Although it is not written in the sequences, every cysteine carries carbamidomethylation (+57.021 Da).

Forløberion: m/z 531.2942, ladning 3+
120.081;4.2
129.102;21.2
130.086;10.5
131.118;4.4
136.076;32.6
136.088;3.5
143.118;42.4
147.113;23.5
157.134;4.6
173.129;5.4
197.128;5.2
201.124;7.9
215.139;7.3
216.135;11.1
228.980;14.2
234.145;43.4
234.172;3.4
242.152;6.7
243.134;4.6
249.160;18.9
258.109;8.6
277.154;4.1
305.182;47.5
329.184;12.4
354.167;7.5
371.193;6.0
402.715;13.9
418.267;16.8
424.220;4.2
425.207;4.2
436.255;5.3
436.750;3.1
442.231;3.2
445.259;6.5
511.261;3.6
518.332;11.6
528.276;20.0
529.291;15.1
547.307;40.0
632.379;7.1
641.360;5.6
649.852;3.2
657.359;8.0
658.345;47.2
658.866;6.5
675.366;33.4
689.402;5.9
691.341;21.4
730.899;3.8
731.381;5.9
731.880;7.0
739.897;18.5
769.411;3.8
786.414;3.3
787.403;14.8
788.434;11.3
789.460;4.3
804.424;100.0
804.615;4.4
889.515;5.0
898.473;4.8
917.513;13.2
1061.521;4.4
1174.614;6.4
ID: LYK[Methyl]VNGDLQEIASK, probability 85%
Formula: C71H118N18O23
Intensity explained: 74%
Cleavages seen: 12 of 13
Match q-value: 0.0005
Order not fixed by the main ion series: K3-V4
Fragment assignments: 129.102: y1-H2O; 130.086: y1-NH3; 136.076: Y immonium; 147.113: y1; 201.124: y4-NH3 2+; 215.139: int. EI-CO; 216.135: y2-H2O; 234.145: y2; 242.152: int. LQ; 243.134: int. EI; 249.160: a2; 258.109: int. QE; 277.154: b2; 305.182: y3; 329.184: y6-H2O 2+; 371.193: int. LQE; 402.715: b7 2+; 418.267: y4; 442.231: int. QEIA; 518.332: b4; 547.307: y5; 632.379: b5; 649.852: y12-NH3 2+; 657.359: y6-H2O; 658.345: y6-NH3; 675.366: y6; 689.402: b6; 730.899: y13-H2O 2+; 731.381: y13-NH3 2+; 731.880: y13-NH3 2+ M+1; 739.897: y13 2+; 786.414: b7-H2O; 787.403: b7-NH3; 804.424: b7; 889.515: a8; 917.513: b8; 1174.614: b10

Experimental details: The sample: organism: Metallosphaera javensis; material: whole cells; treatment: none (host monoculture). Proteins were cut into peptides with trypsin. Fragmentation by HCD; spectra measured on Orbitrap Exploris 480.